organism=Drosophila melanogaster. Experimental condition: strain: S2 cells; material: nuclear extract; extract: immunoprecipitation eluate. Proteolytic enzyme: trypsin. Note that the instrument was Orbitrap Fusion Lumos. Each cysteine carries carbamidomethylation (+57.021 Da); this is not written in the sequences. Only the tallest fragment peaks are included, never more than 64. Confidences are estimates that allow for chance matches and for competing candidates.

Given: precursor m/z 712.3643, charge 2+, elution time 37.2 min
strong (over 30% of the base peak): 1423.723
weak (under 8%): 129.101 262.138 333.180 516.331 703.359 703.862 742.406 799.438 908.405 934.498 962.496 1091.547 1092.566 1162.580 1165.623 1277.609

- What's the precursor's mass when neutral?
  It is 1422.714 Da, since (m/z − 1.00728) × 2 gives that value.

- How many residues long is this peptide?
  The peptide has 12 residues.

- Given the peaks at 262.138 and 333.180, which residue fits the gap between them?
  The interval measures 71.042 and matches alanine (A), residue mass 71.037.

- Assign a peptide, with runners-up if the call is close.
  RFVLPEGYEADK - 0.99

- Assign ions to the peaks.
  y2 +DK = 262.14; y3 +A = 333.18; y8 = 908.41; b4 = 516.33; b6 +PE = 742.41; b7 +G = 799.44; b8 +Y = 962.50; b9 +E = 1091.55; b10 +A = 1162.58; b11 +D = 1277.61; y1-18 = 129.10; prec-18(2+) = 703.36; prec-17(2+) = 703.86; prec = 1423.72